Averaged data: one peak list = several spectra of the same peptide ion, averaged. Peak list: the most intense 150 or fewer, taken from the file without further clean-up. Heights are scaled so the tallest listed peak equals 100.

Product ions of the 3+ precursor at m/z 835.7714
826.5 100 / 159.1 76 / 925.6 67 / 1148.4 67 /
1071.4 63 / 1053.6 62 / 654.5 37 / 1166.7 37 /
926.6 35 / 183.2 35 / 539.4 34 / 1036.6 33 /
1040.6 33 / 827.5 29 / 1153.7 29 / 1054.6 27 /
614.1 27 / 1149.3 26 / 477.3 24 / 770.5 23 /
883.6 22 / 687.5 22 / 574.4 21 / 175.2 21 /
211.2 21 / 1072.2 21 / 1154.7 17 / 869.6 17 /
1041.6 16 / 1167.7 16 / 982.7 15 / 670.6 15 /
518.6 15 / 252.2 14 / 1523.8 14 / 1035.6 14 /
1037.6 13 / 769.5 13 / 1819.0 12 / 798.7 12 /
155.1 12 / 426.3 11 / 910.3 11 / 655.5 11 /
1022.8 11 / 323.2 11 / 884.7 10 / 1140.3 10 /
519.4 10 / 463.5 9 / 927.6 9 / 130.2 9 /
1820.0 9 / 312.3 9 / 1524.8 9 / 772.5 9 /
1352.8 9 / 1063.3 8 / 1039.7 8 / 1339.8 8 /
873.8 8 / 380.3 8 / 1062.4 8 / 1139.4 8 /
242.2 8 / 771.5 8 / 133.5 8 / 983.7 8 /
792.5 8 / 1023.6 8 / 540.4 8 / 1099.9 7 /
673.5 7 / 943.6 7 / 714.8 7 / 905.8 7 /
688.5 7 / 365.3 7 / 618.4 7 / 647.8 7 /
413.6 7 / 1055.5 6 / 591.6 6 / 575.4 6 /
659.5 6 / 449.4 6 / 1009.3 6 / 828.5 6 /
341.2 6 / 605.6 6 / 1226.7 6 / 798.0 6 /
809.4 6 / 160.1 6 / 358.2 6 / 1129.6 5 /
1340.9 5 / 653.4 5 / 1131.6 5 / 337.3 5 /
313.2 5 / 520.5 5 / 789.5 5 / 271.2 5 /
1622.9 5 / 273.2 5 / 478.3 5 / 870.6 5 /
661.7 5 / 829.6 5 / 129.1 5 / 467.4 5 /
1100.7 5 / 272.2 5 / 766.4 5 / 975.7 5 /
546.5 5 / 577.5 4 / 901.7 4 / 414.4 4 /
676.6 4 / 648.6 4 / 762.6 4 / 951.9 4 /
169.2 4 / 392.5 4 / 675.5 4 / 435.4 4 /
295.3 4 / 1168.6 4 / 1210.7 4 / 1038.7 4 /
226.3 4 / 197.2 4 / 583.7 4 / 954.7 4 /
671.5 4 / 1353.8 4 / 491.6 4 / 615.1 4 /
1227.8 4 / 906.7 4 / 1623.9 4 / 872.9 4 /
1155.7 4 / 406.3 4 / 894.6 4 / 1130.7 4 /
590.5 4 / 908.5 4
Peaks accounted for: imm. W at 159.1, y1 at 175.2, a2 at 183.2, b2 at 211.2, y2-NH3 at 295.3, y2 at 312.3, b4 at 365.3, y3 at 426.3, y8++ at 463.5, y4 at 539.4, y4 isotope at 540.4, b13++ at 577.5, y5 at 654.5, y5 isotope at 655.5, b14++ at 670.6, b8 at 687.5, b8 isotope at 688.5, y13++ at 762.6, y6 at 769.5, y7 at 826.5, y7 isotope at 827.5, b10 at 883.6, b10 isotope at 884.7, y8-NH3 at 908.5, y16++ at 910.3, y8 at 925.6, a11 at 954.7, b11 at 982.7, b11 isotope at 983.7, y19++ at 1022.8, y9-H2O at 1035.6, y9-NH3 at 1036.6, y9-NH3 isotope at 1037.6, b12 at 1039.7, b21++ at 1040.6, y9 at 1053.6, y9 isotope at 1054.6, y20++ at 1071.4, y21++ at 1099.9, y22++ at 1148.4, b13 at 1153.7, b13 isotope at 1154.7, y10 at 1166.7, y10 isotope at 1167.7, b14 at 1339.8, b14 isotope at 1340.9, y11 at 1352.8, y11 isotope at 1353.8, y13 at 1523.8, y13 isotope at 1524.8, y14 at 1622.9, y14 isotope at 1623.9, y16 at 1819.0, y16 isotope at 1820.0
Peptide candidates:
1. LPPGPPGAPVVGNWLQVGDDLNHR	0.99
Backbone bonds with an ion: 19 of 23 | Residues the ladder does not order: L1-P2, P6-A8, P9-V10

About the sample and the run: The biological material was derived from Zea mays. Fragmentation: HCD. Fragment tolerance: 0.5 m/z.